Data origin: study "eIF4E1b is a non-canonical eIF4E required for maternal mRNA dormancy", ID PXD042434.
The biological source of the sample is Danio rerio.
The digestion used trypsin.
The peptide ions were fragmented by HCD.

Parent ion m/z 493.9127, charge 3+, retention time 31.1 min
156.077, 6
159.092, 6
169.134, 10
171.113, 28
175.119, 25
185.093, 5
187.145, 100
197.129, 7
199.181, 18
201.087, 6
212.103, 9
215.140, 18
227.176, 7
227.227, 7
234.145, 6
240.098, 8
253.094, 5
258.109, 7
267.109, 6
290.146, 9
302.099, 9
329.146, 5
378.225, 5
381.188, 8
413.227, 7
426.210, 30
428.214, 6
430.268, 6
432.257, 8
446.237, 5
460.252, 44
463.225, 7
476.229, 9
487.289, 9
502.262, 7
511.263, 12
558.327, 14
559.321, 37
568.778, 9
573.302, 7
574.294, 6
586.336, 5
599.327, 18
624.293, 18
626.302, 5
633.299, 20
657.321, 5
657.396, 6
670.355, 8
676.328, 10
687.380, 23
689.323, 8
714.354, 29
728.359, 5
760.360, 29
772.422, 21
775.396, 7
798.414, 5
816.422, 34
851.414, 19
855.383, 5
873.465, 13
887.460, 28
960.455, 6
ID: TIEDGLHDSVHTR
Reliability: 0.99
Molecular formula: C61H98N20O23
Calculated mass: 1478.7114 Da
Matched intensity: 38%
From protein: 54 kDa nucleoporin (nup54, A0A8M9PCH0)
Protein's organism: Danio rerio
Observed mass: 1478.716 Da
Annotated peaks:
175.119 y1
187.145 a2
197.129 b2-H2O
215.140 b2
302.099 internal-EDG
413.227 y3
426.210 y7 2+
502.262 y9-H2O 2+
511.263 y9 2+
568.778 y10 2+
599.327 y5
624.293 y11-H2O 2+
633.299 y11 2+
714.354 y6
851.414 y7